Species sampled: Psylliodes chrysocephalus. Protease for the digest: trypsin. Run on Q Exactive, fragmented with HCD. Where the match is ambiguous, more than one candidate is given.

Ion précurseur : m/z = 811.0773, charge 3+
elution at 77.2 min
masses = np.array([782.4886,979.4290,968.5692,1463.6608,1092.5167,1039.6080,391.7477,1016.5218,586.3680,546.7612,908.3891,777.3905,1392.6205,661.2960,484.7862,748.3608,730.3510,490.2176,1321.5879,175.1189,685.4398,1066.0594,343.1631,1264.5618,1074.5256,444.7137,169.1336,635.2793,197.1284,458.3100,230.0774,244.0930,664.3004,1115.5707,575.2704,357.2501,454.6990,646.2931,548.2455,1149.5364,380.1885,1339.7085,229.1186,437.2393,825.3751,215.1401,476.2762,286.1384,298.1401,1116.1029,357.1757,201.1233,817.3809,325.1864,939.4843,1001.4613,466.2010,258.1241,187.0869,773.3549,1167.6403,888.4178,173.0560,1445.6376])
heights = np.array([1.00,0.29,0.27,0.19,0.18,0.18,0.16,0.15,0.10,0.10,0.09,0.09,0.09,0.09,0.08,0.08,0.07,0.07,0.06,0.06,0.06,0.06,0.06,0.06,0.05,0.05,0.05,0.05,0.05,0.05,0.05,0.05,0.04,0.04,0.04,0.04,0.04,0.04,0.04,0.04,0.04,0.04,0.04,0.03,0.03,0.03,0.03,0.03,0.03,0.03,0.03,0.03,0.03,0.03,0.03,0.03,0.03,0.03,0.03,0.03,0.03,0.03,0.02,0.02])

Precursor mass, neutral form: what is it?
Neutral mass = 3 × (m/z − 1.00728) = 2430.210 Da.

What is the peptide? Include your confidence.
[-17.0265]-QIEGHSIC[+57.0215]ALGDGAAWPVQGLIR (confidence 99%)

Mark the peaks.
y1 (175.1189) | y4 (458.3100) | y5 (586.3680) | y6 (685.4398) | y7 (782.4886) | y7^2 (391.7477) | y8 (968.5692) | y8^2 (484.7862) | y9 (1039.6080) | y13 (1339.7085) | b5 (548.2455) | b6 (635.2793) | b7 (748.3608) | b8 (908.3891) | b8^2 (454.6990) | b9 (979.4290) | b9^2 (490.2176) | b10 (1092.5167) | b10^2 (546.7612) | b11 (1149.5364) | b11^2 (575.2704) | b12 (1264.5618) | b13 (1321.5879) | b13^2 (661.2960) | b14 (1392.6205) | b15 (1463.6608) | b16^2 (825.3751) | y8-NH3^2 (476.2762) | b7-H2O (730.3510) | b15-H2O (1445.6376) | a2 (197.1284) | int(GD) (173.0560) | int(SI) (201.1233) | int(GDG) (230.0774) | int(DGA) (244.0930) | int(AW) (258.1241) | int(LGD) (286.1384) | int(PVQ) (325.1864) | int(LGDG) (343.1631) | int(ALGD) (357.1757)

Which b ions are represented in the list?
b5, b6, b7, b8, b9, b10, b11, b12, b13, b14, b15 and b16.